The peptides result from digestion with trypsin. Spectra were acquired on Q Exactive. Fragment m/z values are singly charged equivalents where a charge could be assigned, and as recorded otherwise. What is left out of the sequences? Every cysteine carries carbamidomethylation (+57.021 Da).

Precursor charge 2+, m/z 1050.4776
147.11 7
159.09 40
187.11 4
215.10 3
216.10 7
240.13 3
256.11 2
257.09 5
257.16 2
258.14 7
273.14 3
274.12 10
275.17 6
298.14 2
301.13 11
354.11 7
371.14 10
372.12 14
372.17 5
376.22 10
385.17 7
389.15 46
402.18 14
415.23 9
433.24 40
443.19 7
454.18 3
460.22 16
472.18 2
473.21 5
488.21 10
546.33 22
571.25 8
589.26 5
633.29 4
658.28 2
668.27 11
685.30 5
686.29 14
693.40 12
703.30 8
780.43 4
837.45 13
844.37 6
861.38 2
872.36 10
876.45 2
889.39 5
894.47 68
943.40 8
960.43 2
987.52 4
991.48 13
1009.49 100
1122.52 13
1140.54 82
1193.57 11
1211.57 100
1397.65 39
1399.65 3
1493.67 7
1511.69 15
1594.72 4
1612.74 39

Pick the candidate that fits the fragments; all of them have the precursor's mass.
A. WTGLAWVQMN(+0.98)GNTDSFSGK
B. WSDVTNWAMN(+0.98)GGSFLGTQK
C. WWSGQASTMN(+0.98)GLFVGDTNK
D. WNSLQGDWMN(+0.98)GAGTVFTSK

Select B (WSDVTNWAMN(+0.98)GGSFLGTQK). b and y ions that find a matching peak: 1 for A, 22 for B, 1 for C and 2 for D.

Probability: 0.99
Peak identities:
1211.57 → y(12)
1009.49 → y(10)
1140.54 → y(11)
894.47 → y(9)
389.15 → b(3)
433.24 → y(4)
159.09 → immonium W
1397.65 → y(13)
1612.74 → y(15)
546.33 → y(5)
460.22 → a(4)
1511.69 → y(14)
686.29 → b(6)-NH3
402.18 → int TNW
837.45 → y(8)
1122.52 → y(11)-H2O
991.48 → y(10)-H2O
693.40 → y(6)
301.13 → int NW
1193.57 → y(12)-H2O
488.21 → b(4)
872.36 → b(7)-NH3
274.12 → b(2)
371.14 → b(3)-H2O
376.22 → y(3)
415.23 → y(4)-H2O
703.30 → b(6)
571.25 → b(5)-H2O
943.40 → b(8)-NH3
216.10 → int TN
147.11 → y(1)
258.14 → y(2)-NH3
275.17 → y(2)
372.17 → int NWA
473.21 → int TNWA
685.30 → b(6)-H2O
589.26 → b(5)
889.39 → b(7)
780.43 → y(7)
1594.72 → y(15)-H2O
187.11 → int DV-CO
215.10 → int DV
273.14 → int NW-CO
256.11 → b(2)-H2O
876.45 → y(9)-H2O
960.43 → b(8)
257.16 → y(2)-H2O